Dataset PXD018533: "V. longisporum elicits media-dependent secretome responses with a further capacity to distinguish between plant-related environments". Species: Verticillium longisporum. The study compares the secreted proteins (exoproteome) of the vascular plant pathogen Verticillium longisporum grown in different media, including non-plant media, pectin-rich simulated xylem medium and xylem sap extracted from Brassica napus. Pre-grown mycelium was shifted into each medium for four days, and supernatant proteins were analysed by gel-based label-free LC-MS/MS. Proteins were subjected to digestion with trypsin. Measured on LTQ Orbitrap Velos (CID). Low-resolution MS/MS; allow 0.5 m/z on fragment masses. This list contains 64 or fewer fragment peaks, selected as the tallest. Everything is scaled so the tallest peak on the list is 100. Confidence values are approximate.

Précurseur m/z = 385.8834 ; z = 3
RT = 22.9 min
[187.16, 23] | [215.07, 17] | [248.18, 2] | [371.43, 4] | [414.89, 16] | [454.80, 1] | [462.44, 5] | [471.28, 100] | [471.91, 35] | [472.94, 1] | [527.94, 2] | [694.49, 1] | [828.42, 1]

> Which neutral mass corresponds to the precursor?
The expression (m/z − 1.00728) × 3 evaluates to 1154.628 Da.

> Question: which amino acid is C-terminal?
It is lysine (K).

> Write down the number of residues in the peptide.
Peptide length = 11 residues.

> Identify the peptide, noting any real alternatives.
* TLLSGGIHETK: 0.99

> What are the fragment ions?
- y_2, 248.18
- y_7^2+, 371.43
- y_8, 828.42
- y_8^2+, 414.89
- y_9^2+, 471.28
- b_2, 215.07
- y_9-H2O^2+, 462.44
- a_2, 187.16

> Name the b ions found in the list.
b2.

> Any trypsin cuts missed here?
No, none.

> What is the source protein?
Uncharacterized protein (HYQ45_014569, A0A8I2ZA74), residues 401 to 411 (shared; other genes: 6).

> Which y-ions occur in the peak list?
y2, y7, y8 and y9.